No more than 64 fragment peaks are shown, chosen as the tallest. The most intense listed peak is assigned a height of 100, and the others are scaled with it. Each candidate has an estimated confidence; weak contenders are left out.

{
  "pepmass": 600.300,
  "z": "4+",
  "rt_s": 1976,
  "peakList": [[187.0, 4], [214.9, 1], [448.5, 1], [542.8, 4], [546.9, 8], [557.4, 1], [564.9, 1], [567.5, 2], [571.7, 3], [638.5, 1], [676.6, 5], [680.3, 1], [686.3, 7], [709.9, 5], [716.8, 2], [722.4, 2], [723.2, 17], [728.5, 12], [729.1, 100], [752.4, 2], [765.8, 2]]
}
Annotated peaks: 709.9 y17+++ | 729.1 y18+++ +G
Sequence: DVGTNNETHRKNHQYMGLRK [very likely]
Theoretical neutral mass: 2397.1720 Da; Matched intensity: 58%; Bonds covered: 2 of 19; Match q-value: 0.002; Protein match: NAD-dependent malic enzyme (mae2, P40375); Observed mass: 2397.171 Da; Residues the ladder does not order: D1-V2, T4-K20

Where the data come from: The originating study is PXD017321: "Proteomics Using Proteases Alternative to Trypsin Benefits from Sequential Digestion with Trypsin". The analysed material came from Schizosaccharomyces pombe OY26. Sample conditions: strain: oy26; material: whole cell lysate; extract: in-gel digest with AspN. Proteolysis was carried out with Asp-N. Fragment spectra were generated by CID and measured on LTQ Orbitrap Elite. Fragments were measured at unit resolution, so match them within 0.5 m/z.